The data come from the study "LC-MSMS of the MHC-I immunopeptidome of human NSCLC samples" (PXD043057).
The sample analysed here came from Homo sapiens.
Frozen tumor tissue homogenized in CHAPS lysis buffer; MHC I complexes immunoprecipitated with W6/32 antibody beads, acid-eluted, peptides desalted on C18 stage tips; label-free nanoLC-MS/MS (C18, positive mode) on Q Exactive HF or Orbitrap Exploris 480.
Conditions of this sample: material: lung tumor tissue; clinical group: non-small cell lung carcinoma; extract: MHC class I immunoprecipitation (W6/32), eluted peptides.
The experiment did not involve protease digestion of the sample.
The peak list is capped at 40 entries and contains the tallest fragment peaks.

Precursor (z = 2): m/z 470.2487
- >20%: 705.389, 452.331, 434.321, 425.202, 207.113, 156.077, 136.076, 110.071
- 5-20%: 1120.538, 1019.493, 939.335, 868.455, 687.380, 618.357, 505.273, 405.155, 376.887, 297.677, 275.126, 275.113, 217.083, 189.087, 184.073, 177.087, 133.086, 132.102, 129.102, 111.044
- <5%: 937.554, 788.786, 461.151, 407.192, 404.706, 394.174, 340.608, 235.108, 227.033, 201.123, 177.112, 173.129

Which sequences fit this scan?
AYSIRTASA
Match probability: 99%

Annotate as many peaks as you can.
177.09 = y2; 505.27 = y5; 618.36 = y6; 705.39 = y7; 868.46 = y8; 235.11 = b2; 687.38 = y7-H2O; 207.11 = a2; 136.08 = Y immonium